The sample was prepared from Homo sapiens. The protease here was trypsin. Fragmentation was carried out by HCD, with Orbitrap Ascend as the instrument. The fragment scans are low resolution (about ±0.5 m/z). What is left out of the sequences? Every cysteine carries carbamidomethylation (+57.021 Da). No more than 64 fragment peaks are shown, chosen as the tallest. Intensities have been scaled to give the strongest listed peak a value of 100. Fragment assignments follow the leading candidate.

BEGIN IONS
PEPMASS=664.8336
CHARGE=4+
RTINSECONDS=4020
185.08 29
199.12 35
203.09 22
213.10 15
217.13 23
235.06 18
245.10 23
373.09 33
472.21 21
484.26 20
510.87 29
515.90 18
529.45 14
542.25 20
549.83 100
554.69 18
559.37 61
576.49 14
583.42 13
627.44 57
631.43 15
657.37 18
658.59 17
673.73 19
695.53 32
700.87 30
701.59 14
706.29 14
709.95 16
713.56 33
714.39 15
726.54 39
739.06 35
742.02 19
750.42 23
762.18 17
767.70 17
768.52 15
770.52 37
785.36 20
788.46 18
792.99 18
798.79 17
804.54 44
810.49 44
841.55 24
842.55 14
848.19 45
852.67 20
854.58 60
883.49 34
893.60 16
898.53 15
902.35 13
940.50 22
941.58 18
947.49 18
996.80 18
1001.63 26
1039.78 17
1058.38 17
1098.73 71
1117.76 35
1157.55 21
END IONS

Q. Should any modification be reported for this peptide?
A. Reportable modification: yes; a heavy SILAC label on R24.

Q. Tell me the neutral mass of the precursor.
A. 2655.305 Da, i.e. (m/z − 1.00728) × 4.

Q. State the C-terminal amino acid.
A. Arginine, i.e. R.

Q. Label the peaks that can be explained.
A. 185.08 y1, 373.09 b3-H2O, 510.87 y10²⁺, 542.25 y6, 559.37 y11²⁺, 657.37 y7 or b5, 700.87 y14²⁺, 750.42 y15²⁺ or y21-H2O³⁺, 770.52 y8 or b13²⁺, 785.36 b6, 852.67 y23³⁺, 883.49 y9, 898.53 b7, 1058.38 b8 or b18²⁺, 1117.76 y11, 1157.55 b9

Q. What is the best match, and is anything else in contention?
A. TCEEHQLCVVAVLPHILDTGAAGR(+10)
Confidence: confident

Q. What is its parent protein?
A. Protein disulfide-isomerase A6 (PDIA6, Q15084), residues 290 to 313.